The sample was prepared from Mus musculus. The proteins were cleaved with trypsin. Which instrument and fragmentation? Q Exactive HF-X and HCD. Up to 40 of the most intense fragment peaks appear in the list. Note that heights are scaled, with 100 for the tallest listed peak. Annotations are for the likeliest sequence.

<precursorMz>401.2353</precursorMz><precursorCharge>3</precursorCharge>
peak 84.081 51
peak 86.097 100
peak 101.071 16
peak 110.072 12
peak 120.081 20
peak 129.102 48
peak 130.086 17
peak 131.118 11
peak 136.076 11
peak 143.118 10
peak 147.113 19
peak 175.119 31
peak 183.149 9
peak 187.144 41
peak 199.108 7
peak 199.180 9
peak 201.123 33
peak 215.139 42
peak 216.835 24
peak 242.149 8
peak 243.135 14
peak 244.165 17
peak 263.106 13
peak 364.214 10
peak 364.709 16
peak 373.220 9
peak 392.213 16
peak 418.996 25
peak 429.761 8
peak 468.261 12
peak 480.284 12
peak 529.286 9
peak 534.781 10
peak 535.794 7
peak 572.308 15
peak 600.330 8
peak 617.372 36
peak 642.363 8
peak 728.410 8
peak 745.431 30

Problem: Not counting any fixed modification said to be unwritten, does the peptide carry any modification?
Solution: No.

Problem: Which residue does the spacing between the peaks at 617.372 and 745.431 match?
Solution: The gap comes to 128.059. The residue that fits is glutamine (Q), residue mass 128.059.

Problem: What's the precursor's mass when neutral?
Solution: 1200.684 Da, the result of (m/z minus 1.00728) times 3.

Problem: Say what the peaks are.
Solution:
immonium K-NH3: 84.081
immonium L/I: 86.097
immonium Q: 101.071
y1: 175.119
a2: 215.139
internal LQ: 242.149
b2: 243.135
y6-H2O++: 364.214
y6-NH3++: 364.709
y6++: 373.220
y7++: 429.761
y8++: 480.284
y5: 617.372
y6-NH3: 728.410
y6: 745.431

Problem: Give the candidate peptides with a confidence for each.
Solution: LETLQSQVKR
Assignment confidence: 99%

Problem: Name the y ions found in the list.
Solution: y1, y5, y6, y7 and y8.